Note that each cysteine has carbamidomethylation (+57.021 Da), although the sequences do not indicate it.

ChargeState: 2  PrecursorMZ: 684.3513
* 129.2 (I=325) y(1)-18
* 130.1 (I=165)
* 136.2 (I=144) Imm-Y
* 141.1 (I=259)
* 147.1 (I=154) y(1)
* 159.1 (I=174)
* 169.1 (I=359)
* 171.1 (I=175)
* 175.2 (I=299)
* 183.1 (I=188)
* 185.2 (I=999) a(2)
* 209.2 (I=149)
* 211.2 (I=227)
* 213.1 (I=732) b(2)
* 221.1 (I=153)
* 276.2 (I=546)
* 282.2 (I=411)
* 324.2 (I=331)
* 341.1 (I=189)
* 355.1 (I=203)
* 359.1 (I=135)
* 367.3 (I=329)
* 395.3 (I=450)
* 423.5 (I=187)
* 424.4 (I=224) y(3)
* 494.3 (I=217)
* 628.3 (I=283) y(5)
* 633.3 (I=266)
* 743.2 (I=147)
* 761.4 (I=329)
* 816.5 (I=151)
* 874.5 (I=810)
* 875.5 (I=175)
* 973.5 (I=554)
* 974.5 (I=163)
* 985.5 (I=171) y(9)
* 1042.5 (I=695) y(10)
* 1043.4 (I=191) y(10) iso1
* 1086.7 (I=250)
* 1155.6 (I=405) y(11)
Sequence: IVIGGDNAGFNYK (99%)
PTMs: none; Elemental formula: C62H94N16O19; Monoisotopic mass: 1366.6881 Da; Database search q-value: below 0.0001; From protein: D-erythrulose-4-phosphate isomerase 2 (derI2, A0R757); Organism: Mycolicibacterium smegmatis; Neutral mass: 1366.688 Da; Residues the ladder does not order: I1-V2, G5-A8, G9-F10, N11-Y12

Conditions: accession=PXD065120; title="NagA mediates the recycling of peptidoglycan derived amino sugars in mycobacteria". Organism: Mycolicibacterium smegmatis. Recorded for this sample: material: whole cells; medium: Middlebrook 7H9; time: mid-exponential phase (OD600 0.8); genotype: wild type. enzyme=trypsin. The instrument was Orbitrap Fusion. Fragment tolerance: 0.5 m/z.